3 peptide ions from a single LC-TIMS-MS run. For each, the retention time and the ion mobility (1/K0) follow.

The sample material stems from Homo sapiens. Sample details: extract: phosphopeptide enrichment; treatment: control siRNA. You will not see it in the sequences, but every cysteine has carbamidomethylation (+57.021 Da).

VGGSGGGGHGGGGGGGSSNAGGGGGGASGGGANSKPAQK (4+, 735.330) RT 4.5 min; 1/K0 = 0.970
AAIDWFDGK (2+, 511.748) RT 32.9 min; 1/K0 = 0.797
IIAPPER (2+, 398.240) RT 13.5 min; 1/K0 = 0.752